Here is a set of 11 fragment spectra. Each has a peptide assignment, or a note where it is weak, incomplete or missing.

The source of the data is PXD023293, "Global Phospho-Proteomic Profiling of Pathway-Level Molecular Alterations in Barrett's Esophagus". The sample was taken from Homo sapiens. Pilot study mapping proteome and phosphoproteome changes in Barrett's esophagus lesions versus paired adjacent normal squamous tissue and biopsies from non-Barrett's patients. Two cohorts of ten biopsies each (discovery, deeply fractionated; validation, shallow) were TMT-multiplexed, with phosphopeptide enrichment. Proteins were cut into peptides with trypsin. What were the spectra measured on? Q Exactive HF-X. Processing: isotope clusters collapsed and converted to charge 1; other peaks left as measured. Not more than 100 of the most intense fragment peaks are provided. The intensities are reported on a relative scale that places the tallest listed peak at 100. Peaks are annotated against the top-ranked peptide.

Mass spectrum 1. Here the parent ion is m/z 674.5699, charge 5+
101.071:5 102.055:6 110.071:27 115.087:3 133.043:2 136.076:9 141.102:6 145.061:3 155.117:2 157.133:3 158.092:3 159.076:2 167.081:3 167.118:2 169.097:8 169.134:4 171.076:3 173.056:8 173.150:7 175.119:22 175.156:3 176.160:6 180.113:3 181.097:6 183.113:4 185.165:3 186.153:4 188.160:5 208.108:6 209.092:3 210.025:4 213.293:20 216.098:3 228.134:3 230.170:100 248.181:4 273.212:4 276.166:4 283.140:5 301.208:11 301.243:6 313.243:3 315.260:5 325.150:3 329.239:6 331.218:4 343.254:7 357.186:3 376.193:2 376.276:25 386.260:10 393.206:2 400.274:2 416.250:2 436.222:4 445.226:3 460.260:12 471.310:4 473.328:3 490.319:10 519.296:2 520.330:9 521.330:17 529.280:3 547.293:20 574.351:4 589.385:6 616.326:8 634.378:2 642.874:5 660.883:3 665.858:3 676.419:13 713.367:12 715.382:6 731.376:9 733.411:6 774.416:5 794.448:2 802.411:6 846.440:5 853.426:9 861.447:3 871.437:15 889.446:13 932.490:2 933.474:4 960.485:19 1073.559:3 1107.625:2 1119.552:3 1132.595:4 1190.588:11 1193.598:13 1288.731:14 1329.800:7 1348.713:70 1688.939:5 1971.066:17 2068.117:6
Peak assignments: y1 (376.28), y2 (490.32), y3 (589.39), y4 (676.42), b1 (331.22), b2 (460.26), b3 (547.29), b5 (731.38), b6 (802.41), b7 (889.45), b8 (960.49), b9 (1073.56), b3-18 (529.28), b5-18 (713.37), b7-18 (871.44), a3 (519.30), a6 (774.42), a7 (861.45), a8 (932.49), internal-PAN (283.14), Imm-Q (101.07), Imm-E (102.06), Imm-H (110.07), cleaved tag (230.17)
Match: (+229.16)-TESPSASALVQPPANTEEGK(+229.16)THSVNK(+229.16) with an M+2 precursor (prob. 90%)
Taxon: Homo sapiens

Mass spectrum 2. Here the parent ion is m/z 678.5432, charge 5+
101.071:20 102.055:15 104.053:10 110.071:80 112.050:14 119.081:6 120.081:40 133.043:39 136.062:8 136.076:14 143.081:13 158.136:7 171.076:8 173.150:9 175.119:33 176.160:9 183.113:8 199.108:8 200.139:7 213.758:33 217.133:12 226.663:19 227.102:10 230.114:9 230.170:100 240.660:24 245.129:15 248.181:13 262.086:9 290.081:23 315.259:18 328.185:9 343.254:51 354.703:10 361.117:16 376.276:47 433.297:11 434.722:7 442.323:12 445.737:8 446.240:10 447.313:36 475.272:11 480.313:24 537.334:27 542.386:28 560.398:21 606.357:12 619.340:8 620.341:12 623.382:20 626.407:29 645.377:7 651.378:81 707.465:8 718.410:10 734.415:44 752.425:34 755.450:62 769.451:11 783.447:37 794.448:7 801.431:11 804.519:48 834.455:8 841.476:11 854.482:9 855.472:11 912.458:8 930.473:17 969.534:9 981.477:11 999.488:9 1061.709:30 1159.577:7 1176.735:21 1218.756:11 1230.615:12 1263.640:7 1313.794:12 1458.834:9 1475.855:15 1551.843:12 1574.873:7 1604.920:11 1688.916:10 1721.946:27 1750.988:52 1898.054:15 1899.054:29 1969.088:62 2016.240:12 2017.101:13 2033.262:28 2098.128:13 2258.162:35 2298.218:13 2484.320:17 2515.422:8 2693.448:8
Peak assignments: y1 (175.12), y6 (1218.76), y8 (1475.86), y10 (1750.99), y11 (1898.05), y12 (1969.09), y13 (2098.13), y14 (2258.16), b1 (343.25), b2 (480.31), b2^2+ (240.66), b3 (537.33), b4 (651.38), b5 (752.43), b6 (912.46), b7 (999.49), y8-17 (1458.83), b5-18 (734.42), b7-18 (981.48), a1 (315.26), a4 (623.38), internal-C(+57.02)EA (361.12), Imm-Q (101.07), Imm-E (102.06), Imm-M (104.05), Imm-H (110.07), Imm-F (120.08), Imm-C(cam) (133.04), cleaved tag (230.17), y11 isotope (1899.05)
Match: (+229.16)-IHGNTC(+57.02)SMC(+57.02)EAFFQQEAK(+229.16)EK(+229.16)ER with an M+1 precursor (prob. 99%)
Taxon: Homo sapiens

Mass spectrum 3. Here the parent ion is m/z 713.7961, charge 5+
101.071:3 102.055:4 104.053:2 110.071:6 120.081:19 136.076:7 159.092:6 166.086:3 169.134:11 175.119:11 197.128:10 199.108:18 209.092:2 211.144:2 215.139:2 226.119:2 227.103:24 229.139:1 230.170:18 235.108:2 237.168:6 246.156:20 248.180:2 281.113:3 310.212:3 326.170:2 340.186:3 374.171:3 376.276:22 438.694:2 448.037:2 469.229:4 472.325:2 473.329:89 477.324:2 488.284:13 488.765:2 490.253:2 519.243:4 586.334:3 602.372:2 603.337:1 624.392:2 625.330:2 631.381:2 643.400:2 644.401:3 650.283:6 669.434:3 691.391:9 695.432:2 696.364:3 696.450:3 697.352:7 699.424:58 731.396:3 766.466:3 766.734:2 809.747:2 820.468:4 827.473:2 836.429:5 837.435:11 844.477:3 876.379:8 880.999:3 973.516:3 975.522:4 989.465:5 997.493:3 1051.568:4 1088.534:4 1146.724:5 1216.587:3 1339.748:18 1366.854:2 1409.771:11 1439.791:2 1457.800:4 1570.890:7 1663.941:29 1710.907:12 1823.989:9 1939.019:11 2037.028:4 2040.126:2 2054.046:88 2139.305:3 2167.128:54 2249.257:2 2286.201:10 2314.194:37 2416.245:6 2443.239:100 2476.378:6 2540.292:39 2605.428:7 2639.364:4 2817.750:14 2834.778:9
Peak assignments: y1 (376.28), y2 (473.33), y2^2+ (237.17), y3 (602.37), y4 (699.42), b2 (519.24), b3 (650.28), b5 (876.38), b6 (989.47), b7 (1088.53), b8 (1216.59), b10 (1710.91), b11 (1823.99), b12 (1939.02), b13 (2054.05), b14 (2167.13), b15 (2314.19), b16 (2443.24), b17 (2540.29), b18 (2639.36), b13-17 (2037.03), a15 (2286.20), internal-PV-28 (169.13), internal-PV (197.13), internal-PE-28 (199.11), internal-PE-18 (209.09), internal-IP (211.14), internal-PE (227.10), internal-PVL (310.21), internal-EPV (326.17), internal-PEL (340.19), internal-FEP (374.17), Imm-Q (101.07), Imm-E (102.06), Imm-M (104.05), Imm-H (110.07), Imm-F (120.08), cleaved tag (230.17)
Match: (+229.16)-C(+57.02)EMPELVQHK(+229.16)LDDIFEPVLIPEPK(+229.16) with an M+1 precursor (prob. 99%)
Taxon: Homo sapiens

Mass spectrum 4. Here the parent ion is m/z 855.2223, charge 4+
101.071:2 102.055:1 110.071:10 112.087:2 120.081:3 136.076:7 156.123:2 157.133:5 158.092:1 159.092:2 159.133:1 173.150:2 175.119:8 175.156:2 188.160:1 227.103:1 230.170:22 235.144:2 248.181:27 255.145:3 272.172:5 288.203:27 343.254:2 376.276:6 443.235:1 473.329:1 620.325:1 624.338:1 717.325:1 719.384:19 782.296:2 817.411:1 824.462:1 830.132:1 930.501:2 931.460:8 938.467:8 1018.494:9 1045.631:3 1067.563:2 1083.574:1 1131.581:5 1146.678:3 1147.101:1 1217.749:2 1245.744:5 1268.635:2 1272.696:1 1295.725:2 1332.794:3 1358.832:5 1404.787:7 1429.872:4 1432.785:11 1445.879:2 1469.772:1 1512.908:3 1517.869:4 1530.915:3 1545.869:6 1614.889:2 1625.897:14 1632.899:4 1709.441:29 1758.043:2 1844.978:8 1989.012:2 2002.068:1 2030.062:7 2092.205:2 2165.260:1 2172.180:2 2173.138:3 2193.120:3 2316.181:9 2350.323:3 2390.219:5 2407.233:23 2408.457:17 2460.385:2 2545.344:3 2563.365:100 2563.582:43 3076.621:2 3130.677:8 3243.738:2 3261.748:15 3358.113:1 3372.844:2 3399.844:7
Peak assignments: nothing assigned
Match: no confident match

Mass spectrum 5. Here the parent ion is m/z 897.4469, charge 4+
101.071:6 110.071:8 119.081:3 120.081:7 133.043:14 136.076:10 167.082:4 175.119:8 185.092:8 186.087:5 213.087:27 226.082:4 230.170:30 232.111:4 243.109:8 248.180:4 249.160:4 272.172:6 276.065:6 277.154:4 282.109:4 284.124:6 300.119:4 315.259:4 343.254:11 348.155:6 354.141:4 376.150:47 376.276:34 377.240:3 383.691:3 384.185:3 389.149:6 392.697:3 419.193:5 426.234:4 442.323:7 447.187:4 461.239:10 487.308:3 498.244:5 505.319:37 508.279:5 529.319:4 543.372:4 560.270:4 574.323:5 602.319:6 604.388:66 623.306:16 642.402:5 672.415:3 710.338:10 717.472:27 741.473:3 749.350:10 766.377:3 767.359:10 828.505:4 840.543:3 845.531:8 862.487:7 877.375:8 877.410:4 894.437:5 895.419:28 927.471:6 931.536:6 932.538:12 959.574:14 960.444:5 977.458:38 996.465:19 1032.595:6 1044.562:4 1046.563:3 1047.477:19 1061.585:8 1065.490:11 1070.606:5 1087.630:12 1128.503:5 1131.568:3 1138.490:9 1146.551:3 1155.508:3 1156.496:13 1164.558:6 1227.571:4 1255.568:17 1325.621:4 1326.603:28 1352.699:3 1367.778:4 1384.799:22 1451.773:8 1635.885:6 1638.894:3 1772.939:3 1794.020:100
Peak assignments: y1 (376.28), y2 (505.32), y3 (604.39), y4 (717.47), y5 (845.53), y6 (959.57), y7 (1087.63), y10 (1384.80), y13 (1772.94), b1 (377.24), b2 (508.28), b3 (623.31), b4 (710.34), b5 (767.36), b6 (895.42), b7 (996.47), b8 (1156.50), b9 (1255.57), b10 (1326.60), y2-18 (487.31), y5-17 (828.51), y7-17 (1070.61), y10-17 (1367.78), b5-18 (749.35), b6-18 (877.41), b8-18 (1138.49), a8 (1128.50), a9 (1227.57), internal-PS-18 (167.08), internal-PS (185.09), internal-GQ (186.09), internal-PD (213.09), internal-QN (243.11), internal-YI-28 (249.16), internal-C(+57.02)D (276.07), internal-YI (277.15), internal-DPS-18 (282.11), internal-APD (284.12), internal-DPS (300.12), internal-PDY (376.15), internal-LC(+57.02)D (389.15), internal-PSIQ (426.23), internal-APDY (447.19), internal-PDYIL (602.32), Imm-Q (101.07), Imm-F (120.08), Imm-C(cam) (133.04), Imm-Y (136.08), cleaved tag (230.17)
Match: (+229.16)-FMN(+0.98)SGQTC(+57.02)VAPDYILC(+57.02)DPSIQNQIVEK(+229.16) (prob. 99%)
Taxon: Homo sapiens

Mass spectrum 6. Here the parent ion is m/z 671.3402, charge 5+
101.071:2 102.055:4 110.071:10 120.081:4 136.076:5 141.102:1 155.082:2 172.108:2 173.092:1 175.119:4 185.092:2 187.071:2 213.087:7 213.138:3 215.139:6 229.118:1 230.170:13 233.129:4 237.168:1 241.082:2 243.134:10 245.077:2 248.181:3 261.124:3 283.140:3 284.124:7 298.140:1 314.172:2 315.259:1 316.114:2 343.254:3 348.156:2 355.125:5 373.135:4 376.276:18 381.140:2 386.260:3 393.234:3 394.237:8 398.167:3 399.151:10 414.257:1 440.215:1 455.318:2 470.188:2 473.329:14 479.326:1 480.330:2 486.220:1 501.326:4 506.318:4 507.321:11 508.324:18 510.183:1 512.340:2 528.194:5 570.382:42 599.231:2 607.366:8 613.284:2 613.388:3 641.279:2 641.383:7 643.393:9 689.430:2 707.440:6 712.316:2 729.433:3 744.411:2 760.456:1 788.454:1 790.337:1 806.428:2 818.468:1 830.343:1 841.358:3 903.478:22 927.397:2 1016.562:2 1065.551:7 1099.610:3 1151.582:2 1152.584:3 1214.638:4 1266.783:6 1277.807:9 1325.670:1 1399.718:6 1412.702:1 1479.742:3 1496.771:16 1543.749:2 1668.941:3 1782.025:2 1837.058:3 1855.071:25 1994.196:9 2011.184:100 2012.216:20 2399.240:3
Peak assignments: y1 (376.28), y2 (473.33), y2^2+ (237.17), y3 (570.38), y4 (707.44), y7 (1099.61), y8 (1214.64), y10 (1399.72), y11 (1496.77), y17 (2399.24), b2 (243.13), b3 (314.17), b7 (712.32), b8 (841.36), y2-18 (455.32), y4-18 (689.43), y5-17 (818.47), y9-17 (1325.67), y11-17 (1479.74), a2 (215.14), internal-PGQ (283.14), internal-APD (284.12), internal-EAP (298.14), internal-ADE (316.11), internal-DPGQ (398.17), internal-PDAD (399.15), internal-PK(+229.16)G (512.34), internal-PDADE (528.19), internal-PDADEL (641.28), internal-PK(+229.16)GE (641.38), internal-PK(+229.16)GEF (788.45), internal-PK(+229.16)GEFD (903.48), Imm-Q (101.07), Imm-E (102.06), Imm-H (110.07), Imm-F (120.08), Imm-Y (136.08), cleaved tag (230.17)
Match: LEAPDADELPK(+229.16)GEFDPGQDTYQHPPK(+229.16) (prob. 99%)
Taxon: Homo sapiens

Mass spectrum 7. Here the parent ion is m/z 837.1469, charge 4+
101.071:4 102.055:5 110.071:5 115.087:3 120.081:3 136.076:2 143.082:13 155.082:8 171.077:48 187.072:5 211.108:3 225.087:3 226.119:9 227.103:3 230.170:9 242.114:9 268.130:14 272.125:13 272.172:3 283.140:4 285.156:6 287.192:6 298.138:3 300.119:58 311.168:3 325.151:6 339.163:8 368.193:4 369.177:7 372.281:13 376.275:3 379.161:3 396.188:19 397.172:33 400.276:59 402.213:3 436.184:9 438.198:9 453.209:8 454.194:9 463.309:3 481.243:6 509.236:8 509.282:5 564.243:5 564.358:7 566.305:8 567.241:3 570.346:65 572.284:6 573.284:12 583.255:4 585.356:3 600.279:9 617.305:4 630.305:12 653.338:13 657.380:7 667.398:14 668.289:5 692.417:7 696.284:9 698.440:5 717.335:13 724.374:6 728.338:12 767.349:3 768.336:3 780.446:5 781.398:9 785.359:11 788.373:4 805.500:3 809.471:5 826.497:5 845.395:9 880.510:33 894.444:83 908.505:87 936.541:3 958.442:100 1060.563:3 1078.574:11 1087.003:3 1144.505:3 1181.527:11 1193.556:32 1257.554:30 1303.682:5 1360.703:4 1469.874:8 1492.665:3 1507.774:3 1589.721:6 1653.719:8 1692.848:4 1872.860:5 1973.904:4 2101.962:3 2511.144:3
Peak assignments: y2 (272.17), y5 (573.28), y6 (630.31), y7 (717.34), y8 (788.37), y9 (845.40), y10 (958.44), y12 (1144.51), y13 (1257.55), y17 (1653.72), b1 (287.19), b2 (400.28), b4 (570.35), b5 (667.40), b6 (780.45), b8 (908.51), b10 (1078.57), b12 (1303.68), b13 (1360.70), b14 (1507.77), b16 (1692.85), y5-64 (509.28), y6-64 (566.31), y7-64 (653.34), y8-64 (724.37), y9-64 (781.40), y10-64 (894.44), y12-17^2+ (564.24), y13-64 (1193.56), y16-64 (1492.67), y17-64 (1589.72), b10-18 (1060.56), a2 (372.28), a8 (880.51), internal-P(+15.99)G-28 (143.08), internal-GP (155.08), internal-P(+15.99)G (171.08), internal-GE (187.07), internal-PP(+15.99) (211.11), internal-PQ (226.12), internal-P(+15.99)GA (242.11), internal-P(+15.99)GP (268.13), internal-GPQ (283.14), internal-P(+15.99)GE (300.12), internal-GPP(+15.99)G (325.15), internal-P(+15.99)GPQ (396.19), internal-PP(+15.99)GE (397.17), internal-P(+15.99)GPP(+15.99)G (438.20), internal-P(+15.99)GPQG (453.21), internal-P(+15.99)GPP(+15.99)GA (509.24), internal-PP(+15.99)GEP(+15.99)G (567.24), internal-P(+15.99)GPQGF (600.28), Imm-Q (101.07), Imm-E (102.06), Imm-F (120.08), cleaved tag (230.17)
Match: (+229.16)-GLP(+15.99)GPP(+15.99)GAP(+15.99)GPQGFQGPP(+15.99)GEP(+15.99)GEP(+15.99)GASGPM(+15.99)GPR (prob. 70%); else other (prob. 30%)

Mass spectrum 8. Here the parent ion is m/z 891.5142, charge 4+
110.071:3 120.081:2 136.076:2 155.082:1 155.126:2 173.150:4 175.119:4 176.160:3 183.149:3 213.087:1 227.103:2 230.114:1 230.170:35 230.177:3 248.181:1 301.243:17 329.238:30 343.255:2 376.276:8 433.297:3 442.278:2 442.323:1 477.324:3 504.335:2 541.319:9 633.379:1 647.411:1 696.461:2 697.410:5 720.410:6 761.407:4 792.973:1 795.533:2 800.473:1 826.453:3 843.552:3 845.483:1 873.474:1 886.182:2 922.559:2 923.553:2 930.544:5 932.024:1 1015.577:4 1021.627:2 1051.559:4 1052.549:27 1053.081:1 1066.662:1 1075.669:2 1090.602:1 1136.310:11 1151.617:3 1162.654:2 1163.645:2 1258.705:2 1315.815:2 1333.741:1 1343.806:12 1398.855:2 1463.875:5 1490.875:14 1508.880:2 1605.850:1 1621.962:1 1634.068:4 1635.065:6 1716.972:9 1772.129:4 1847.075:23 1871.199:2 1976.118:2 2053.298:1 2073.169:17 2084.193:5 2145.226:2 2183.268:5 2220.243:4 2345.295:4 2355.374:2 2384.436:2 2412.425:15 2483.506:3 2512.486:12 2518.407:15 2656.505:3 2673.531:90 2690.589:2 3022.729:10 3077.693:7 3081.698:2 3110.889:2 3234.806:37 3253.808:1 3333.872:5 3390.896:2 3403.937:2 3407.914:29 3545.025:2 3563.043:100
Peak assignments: y1 (376.28), y2 (477.32), y4 (697.41), y5 (826.45), y7 (1052.55), y8 (1151.62), y9 (1508.88), y10 (1621.96), y13 (1847.08), y14 (1976.12), y15 (2073.17), y16 (2220.24), y18 (2690.59), y21 (3022.73), y23 (3234.81), b1 (329.24), b3 (541.32), b6 (873.47), b8 (1343.81), b9 (1490.88), b11 (1716.97), b16 (2412.43), y18-17 (2673.53), a1 (301.24), a8 (1315.82), a16 (2384.44), parent (3563.04), internal-PG (155.08), internal-PD (213.09), internal-PE (227.10), internal-PGAIK(+229.16) (696.46), internal-PGAIK(+229.16)V (795.53), Imm-F (120.08), Imm-Y (136.08), cleaved tag (230.17)
Match: (+229.16)-VPDQGFIK(+229.16)FPEPGAIK(+229.16)VPEQ(+0.98)GYTK(+229.16) (prob. 99%)
Taxon: Homo sapiens

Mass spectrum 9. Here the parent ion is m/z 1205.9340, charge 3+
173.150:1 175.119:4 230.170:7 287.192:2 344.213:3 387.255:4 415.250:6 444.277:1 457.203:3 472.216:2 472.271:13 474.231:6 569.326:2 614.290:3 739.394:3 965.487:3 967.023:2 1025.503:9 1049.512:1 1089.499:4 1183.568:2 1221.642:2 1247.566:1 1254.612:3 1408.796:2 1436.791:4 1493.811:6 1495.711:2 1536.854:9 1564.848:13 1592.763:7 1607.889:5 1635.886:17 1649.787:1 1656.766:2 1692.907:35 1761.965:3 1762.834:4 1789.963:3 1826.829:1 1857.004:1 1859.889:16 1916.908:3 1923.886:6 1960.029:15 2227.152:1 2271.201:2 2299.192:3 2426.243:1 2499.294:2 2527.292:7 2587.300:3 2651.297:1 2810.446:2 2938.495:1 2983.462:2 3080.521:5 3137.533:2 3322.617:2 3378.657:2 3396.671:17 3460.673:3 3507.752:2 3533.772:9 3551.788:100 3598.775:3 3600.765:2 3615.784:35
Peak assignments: y1 (175.12), y4 (474.23), y10 (1089.50), y12 (1247.57), y17 (1656.77), y19 (1826.83), y20 (1923.89), y27 (2651.30), b1 (287.19), b2 (344.21), b3 (415.25), b4 (472.27), b5 (569.33), b7 (739.39), b9 (965.49), b12 (1436.79), b13 (1493.81), b14 (1564.85), b15 (1635.89), b16 (1692.91), b17 (1789.96), b19 (1960.03), b22 (2227.15), b25 (2426.24), b26 (2527.29), b29 (2810.45), b30 (2938.50), y4-17 (457.20), y6-64 (614.29), y10-64 (1025.50), y12-64 (1183.57), y13-64 (1254.61), y16-64 (1495.71), y18-64 (1649.79), y19-64 (1762.83), y20-64 (1859.89), y21-64 (1916.91), y27-64 (2587.30), y31-64 (2983.46), y32-64 (3080.52), y33-64 (3137.53), y33-17^2+ (1592.76), a3 (387.26), a4 (444.28), a12 (1408.80), a14 (1536.85), a15 (1607.89), a17 (1761.97), a26 (2499.29), parent (3615.78), cleaved tag (230.17)
Match: (+229.16)-GGAGPP(+15.99)GPEGGK(+229.16)GAAGPP(+15.99)GPP(+15.99)GAAGTP(+15.99)GLQGM(+15.99)P(+15.99)GER (prob. 70%); else other (prob. 30%)

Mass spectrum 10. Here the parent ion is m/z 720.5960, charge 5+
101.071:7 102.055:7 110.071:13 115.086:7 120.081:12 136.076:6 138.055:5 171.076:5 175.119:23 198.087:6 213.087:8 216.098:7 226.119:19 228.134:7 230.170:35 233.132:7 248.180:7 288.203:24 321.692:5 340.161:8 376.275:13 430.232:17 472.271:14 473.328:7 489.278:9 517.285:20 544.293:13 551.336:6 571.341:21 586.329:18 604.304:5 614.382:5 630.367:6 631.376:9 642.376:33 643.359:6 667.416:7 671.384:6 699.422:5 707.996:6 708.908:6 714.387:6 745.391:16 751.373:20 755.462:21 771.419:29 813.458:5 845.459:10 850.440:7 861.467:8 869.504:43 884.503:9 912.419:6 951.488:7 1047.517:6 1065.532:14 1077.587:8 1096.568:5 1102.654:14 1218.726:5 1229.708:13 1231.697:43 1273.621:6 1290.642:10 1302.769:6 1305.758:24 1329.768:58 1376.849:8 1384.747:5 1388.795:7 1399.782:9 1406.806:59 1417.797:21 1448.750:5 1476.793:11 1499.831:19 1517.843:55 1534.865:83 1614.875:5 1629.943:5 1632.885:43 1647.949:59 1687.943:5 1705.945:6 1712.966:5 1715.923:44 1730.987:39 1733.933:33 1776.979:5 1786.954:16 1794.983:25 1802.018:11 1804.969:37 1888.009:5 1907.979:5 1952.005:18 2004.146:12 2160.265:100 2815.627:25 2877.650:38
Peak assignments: y1 (175.12), y2 (288.20), y5 (631.38), y7 (861.47), y8 (1218.73), y9 (1305.76), y10 (1406.81), y11 (1534.87), y12 (1647.95), y13 (1794.98), b3 (517.29), b4 (630.37), b5 (745.39), b6 (1102.65), b7 (1231.70), b9 (1417.80), b11 (1632.89), b12 (1733.93), b13 (1804.97), b14 (1952.01), y10-18 (1388.80), y11-17 (1517.84), y12-18 (1629.94), y13-64 (1730.99), y13-18 (1776.98), y14-64 (1802.02), y22-17^2+ (1476.79), b9-18 (1399.78), b11-18 (1614.88), b12-18 (1715.92), b13-18 (1786.95), b14-64 (1888.01), a12 (1705.95), internal-TN-18 (198.09), internal-TN (216.10), internal-IQTS (430.23), Imm-Q (101.07), Imm-E (102.06), cleaved tag (230.17)
Match: (+229.16)-SAELN(+0.98)K(+229.16)EVSTNTAM(+15.99)IQTSK(+229.16)TEITELR (prob. 99%)
Taxon: Homo sapiens

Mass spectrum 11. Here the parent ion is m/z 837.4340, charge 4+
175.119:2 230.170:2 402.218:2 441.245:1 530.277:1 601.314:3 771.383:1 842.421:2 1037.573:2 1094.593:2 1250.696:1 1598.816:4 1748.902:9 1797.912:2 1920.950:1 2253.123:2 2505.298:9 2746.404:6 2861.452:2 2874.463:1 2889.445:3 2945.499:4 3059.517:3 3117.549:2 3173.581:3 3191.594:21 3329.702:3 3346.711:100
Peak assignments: y1 (175.12), y11 (1037.57), y12 (1094.59), y13 (1250.70), y19 (1748.90), y21 (1920.95), y25 (2505.30), y28 (2746.40), y30 (2874.46), y31 (2945.50), b2 (402.22), b4 (530.28), b5 (601.31), b7 (771.38), b8 (842.42), b14 (1598.82), b17 (1797.91), b21 (2253.12), b29 (2889.45), b31 (3059.52), y4-17 (441.25), a29 (2861.45), parent (3346.71), cleaved tag (230.17)
Match: (+229.16)-GDAGAP(+15.99)GAP(+15.99)GGK(+229.16)GDAGAP(+15.99)GERGPP(+15.99)GLAGAP(+15.99)GLR (prob. 35%); else other (prob. 65%)